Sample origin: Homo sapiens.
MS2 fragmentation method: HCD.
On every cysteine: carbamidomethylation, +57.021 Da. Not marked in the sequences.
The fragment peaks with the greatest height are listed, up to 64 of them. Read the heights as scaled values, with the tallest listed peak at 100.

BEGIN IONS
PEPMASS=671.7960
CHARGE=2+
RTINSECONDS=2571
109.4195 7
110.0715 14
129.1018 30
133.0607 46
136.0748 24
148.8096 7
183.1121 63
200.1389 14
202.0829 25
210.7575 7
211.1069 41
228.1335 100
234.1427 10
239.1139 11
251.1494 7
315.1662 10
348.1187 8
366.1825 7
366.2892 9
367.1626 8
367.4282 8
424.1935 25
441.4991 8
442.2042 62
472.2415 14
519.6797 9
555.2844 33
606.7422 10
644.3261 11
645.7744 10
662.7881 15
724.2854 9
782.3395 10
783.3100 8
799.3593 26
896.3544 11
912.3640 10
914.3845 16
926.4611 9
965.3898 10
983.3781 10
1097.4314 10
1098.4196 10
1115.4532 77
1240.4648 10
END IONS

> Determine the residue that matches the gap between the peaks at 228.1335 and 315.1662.
The peaks are 87.0327 apart, matching serine (S) with residue mass 87.0320.

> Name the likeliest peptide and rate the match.
LNSNDEDIHTAN 99%

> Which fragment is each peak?
133.06 is y1, 442.20 is y4, 555.28 is y5, 799.36 is y7, 914.38 is y8, 1115.45 is y10, 228.13 is b2, 315.17 is b3, 424.19 is y4-18, 606.74 is y11-17^2, 211.11 is b2-17, 200.14 is a2, 662.79 is p-18^2, 202.08 is int(NS), 239.11 is int(HT), 251.15 is int(IH), 110.07 is immonium H